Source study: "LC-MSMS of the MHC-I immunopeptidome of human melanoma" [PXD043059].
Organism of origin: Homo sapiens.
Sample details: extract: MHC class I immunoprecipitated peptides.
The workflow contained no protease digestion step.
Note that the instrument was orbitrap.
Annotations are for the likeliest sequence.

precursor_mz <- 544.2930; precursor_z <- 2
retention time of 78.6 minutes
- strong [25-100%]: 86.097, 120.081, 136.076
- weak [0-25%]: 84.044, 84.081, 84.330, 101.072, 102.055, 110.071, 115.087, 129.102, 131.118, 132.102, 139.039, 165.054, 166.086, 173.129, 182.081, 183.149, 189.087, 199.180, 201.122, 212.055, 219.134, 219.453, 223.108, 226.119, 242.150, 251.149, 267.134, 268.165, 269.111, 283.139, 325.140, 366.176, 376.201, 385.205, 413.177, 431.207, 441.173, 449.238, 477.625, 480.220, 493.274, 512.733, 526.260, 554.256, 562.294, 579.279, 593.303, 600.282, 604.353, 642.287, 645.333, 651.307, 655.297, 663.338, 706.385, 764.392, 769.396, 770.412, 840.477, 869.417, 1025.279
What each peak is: 166.086 y1; 267.134 y2; 579.279 y5; 242.150 b2; 268.165 int PIG; 283.139 int GPQ; 493.274 int PIGPQ; 84.044 immonium Q-NH3; 86.097 immonium L/I; 101.072 immonium Q; 120.081 immonium F
Proposed sequence: IQPIGPQSTF (90%)
Chemical formula: C50H78N12O15 | Calculated monoisotopic mass: 1086.5710 Da | Precursor error: +0.4 ppm | Intensity explained: 41% | Backbone bonds with an ion: 4 of 9 | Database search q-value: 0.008 | Protein match: Tectonin beta-propeller repeat-containing protein 2 (TECPR2, O15040) | Protein's organism: Homo sapiens | Stretches of unproven order: I1-Q2, P3-G5, P6-S8